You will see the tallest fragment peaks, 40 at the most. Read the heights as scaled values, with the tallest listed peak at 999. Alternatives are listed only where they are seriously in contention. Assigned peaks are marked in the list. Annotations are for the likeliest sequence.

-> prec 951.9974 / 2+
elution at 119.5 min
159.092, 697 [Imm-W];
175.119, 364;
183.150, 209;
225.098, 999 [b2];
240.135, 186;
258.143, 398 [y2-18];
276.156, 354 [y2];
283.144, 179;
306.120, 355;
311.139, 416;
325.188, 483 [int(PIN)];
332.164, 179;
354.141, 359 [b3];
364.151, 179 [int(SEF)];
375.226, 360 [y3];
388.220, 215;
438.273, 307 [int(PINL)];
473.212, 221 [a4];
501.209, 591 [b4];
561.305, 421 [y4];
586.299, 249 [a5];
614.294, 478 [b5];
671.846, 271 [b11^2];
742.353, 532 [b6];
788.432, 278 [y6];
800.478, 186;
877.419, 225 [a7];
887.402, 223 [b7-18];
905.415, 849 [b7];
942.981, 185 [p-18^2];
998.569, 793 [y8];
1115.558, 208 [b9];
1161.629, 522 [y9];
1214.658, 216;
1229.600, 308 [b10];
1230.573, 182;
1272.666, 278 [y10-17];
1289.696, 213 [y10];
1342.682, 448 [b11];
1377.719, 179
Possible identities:
#1 HSEFIQYPINLWVEK: almost certain, 99%
Modifications: none
Error: +6.7 ppm
Explained intensity: 80%
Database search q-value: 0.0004
Precursor neutral mass: 1901.980 Da
Stretches of unproven order: H1-S2, P8-I9, E14-K15

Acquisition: The proteins had been digested by trypsin. Data acquired on Q Exactive.